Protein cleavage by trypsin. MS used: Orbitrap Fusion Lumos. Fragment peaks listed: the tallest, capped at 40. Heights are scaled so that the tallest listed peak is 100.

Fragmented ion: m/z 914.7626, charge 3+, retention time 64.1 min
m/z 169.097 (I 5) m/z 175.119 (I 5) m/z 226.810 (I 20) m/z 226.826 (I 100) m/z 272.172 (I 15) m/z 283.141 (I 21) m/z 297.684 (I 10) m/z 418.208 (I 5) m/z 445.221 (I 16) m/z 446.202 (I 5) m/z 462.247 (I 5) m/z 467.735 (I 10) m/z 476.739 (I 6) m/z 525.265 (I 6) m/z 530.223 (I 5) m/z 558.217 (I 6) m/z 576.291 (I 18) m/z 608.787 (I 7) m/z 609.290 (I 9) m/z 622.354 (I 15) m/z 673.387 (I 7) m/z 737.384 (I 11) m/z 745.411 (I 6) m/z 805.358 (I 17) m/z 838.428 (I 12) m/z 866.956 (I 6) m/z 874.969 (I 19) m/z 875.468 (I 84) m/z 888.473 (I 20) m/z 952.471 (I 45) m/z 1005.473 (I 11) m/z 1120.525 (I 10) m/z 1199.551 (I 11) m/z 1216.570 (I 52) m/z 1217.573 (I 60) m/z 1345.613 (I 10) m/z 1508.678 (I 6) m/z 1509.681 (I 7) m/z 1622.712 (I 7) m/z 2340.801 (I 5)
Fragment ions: 175.119 (y1) | 272.172 (y2) | 462.247 (y3) | 576.291 (y4) | 805.358 (y6) | 1005.473 (y8) | 1216.570 (y10) | 608.787 (y10 2+) | 1345.613 (y11) | 1508.678 (y12) | 1622.712 (y13) | 622.354 (b3) | 737.384 (b4) | 838.428 (b5) | 952.471 (b6) | 445.221 (y3-NH3) | 1199.551 (y10-NH3) | 673.387 (b4-CH4SO) | 888.473 (b6-CH4SO) | 1217.573 (b9-NH3) | 1509.681 (b11-NH3) | 169.097 (internal-PA) | 283.141 (internal-NPA) | 446.202 (internal-PANY) | 609.290 (y10 2+ isotope)
Matches:
1) [TMTpro]-M[Oxidation]GIDTNPANYEPNSINDNW[Trp->Kynurenin]PR (probable)
Modified residues: a TMTpro tag on the N-terminus, oxidation on M1 and oxidation to kynurenine on W19
Formula: C110[13C]7H177N31[15N]2O41S
Mass error: -0.6 ppm
Explained intensity: 57%
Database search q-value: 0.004
Observed mass: 2741.266 Da
Stretches of unproven order: M1-I3, P7-A8, P12-N13, S14-I15, N16-D17